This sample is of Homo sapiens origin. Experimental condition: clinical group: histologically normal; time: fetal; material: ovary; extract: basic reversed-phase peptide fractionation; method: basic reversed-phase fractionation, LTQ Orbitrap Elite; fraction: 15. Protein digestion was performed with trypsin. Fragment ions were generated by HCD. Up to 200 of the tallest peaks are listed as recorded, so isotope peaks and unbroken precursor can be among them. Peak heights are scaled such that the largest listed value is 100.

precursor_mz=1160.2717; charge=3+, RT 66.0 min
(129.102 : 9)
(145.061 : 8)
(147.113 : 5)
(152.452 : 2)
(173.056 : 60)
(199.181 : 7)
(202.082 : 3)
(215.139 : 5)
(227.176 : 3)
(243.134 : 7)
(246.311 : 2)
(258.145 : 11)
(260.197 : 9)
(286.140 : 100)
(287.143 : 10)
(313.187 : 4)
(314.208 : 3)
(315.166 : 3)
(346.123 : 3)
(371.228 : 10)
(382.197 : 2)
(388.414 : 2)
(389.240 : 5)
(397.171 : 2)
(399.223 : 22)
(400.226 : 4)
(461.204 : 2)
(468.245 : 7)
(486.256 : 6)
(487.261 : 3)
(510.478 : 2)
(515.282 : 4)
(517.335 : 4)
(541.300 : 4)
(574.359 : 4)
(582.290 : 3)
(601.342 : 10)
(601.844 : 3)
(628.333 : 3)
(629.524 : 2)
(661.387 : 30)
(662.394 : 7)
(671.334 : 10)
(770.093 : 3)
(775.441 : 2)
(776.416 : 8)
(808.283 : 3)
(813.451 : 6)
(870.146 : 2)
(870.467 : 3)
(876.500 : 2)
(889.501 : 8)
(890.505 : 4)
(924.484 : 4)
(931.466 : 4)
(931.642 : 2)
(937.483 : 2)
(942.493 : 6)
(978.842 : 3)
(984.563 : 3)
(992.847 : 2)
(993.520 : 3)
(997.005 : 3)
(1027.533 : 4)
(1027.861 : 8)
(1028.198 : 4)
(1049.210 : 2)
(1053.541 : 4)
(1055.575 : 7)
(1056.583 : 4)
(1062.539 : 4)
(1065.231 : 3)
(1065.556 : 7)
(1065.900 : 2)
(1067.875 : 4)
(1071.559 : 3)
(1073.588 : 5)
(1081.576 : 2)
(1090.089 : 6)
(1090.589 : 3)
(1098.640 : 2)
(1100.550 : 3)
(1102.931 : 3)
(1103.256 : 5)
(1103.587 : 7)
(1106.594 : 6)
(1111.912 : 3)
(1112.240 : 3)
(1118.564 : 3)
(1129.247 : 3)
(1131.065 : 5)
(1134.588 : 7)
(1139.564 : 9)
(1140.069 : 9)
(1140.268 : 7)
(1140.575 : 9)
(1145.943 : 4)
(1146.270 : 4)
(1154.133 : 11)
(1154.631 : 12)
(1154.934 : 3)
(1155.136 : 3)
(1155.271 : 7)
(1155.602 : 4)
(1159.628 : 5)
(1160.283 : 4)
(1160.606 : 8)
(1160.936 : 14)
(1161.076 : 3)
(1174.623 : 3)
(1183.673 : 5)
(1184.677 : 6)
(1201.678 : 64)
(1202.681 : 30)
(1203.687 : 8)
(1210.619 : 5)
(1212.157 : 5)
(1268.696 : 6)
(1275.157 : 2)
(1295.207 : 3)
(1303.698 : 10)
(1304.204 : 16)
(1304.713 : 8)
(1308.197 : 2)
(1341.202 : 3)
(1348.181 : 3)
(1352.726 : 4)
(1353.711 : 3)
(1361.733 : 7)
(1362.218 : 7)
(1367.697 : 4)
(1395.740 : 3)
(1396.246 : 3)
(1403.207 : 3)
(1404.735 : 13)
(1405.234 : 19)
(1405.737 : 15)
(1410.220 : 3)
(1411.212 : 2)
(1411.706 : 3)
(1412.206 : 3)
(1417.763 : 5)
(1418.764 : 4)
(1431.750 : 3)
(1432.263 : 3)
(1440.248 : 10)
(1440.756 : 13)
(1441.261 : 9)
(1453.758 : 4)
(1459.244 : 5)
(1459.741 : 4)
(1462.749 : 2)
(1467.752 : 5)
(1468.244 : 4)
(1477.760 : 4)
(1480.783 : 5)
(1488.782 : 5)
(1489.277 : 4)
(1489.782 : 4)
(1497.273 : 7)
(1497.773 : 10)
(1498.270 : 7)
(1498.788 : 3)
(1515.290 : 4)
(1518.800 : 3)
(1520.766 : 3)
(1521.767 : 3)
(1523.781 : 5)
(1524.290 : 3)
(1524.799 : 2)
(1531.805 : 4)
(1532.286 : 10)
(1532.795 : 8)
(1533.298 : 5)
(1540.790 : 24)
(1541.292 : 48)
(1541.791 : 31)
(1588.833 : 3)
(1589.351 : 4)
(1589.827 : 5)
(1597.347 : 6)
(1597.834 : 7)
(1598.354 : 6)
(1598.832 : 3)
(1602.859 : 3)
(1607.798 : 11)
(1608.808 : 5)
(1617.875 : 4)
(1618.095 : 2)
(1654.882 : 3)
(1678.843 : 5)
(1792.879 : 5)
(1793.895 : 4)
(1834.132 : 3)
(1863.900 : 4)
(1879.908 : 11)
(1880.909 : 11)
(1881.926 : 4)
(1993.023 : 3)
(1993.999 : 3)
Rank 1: (+43.01)-ELISNASDALDKIRYESLTDPSKLDSGKELK, probability 0.99
Calculated monoisotopic mass: 3477.7839 Da; Precursor error: +2.7 ppm; Bonds covered: 20 of 30; Measured neutral mass: 3477.793 Da
Ion assignments:
y1-H2O: 129.102
a1: 145.061
y1: 147.113
b1: 173.056
int(LI-CO): 199.181
int(SN): 202.082
int(LT): 215.139
int(LI): 227.176
int(EL): 243.134
a2: 258.145
y2: 260.197
b2: 286.140
b2 13C: 287.143
int(PSK): 313.187
int(LIS): 314.208
int(ISN): 315.166
a3: 371.228
y3: 389.240
b3: 399.223
b3 13C: 400.226
b4-H2O: 468.245
b4: 486.256
b4 13C: 487.261
y4: 517.335
int(PSKLD): 541.300
y5: 574.359
b5-H2O: 582.290
y11^2+: 601.342
y11^2+ 13C: 601.844
int(PSKLDS): 628.333
y6: 661.387
y6 13C: 662.394
b6: 671.334
y7: 776.416
y8: 889.501
y8 13C: 890.505
b16^2+: 931.466
y28^3+: 1027.533
y28^3+ 13C: 1027.861
y28^3+ 13C2: 1028.198
y29^3+: 1065.231
y29^3+ 13C: 1065.556
y29^3+ 13C2: 1065.900
y19-NH3^2+: 1081.576
y19^2+: 1090.089
y19^2+ 13C: 1090.589
b20^2+: 1139.564
b20^2+ 13C: 1140.069
b20^2+ 13C2: 1140.575
y20^2+: 1154.133
y20^2+ 13C: 1154.631
y20^2+ 13C2: 1155.136
y11-H2O: 1183.673
y11-H2O 13C: 1184.677
y11: 1201.678
y11 13C: 1202.681
y11 13C2: 1203.687
y23^2+: 1303.698
y23^2+ 13C: 1304.204
y23^2+ 13C2: 1304.713
y25-H2O^2+: 1395.740
y25-H2O^2+ 13C: 1396.246
y25^2+: 1404.735
y25^2+ 13C: 1405.234
y25^2+ 13C2: 1405.737
y13: 1417.763
y13 13C: 1418.764
y26-NH3^2+: 1431.750
y26-NH3^2+ 13C: 1432.263
y26^2+: 1440.248
y26^2+ 13C: 1440.756
y26^2+ 13C2: 1441.261
y27^2+: 1497.273
y27^2+ 13C: 1497.773
y27^2+ 13C2: 1498.270
y28-NH3^2+: 1532.286
y28-NH3^2+ 13C: 1532.795
y28-NH3^2+ 13C2: 1533.298
y28^2+: 1540.790
y28^2+ 13C: 1541.292
y28^2+ 13C2: 1541.791
y29-NH3^2+: 1588.833
y29^2+: 1597.347
y15: 1617.875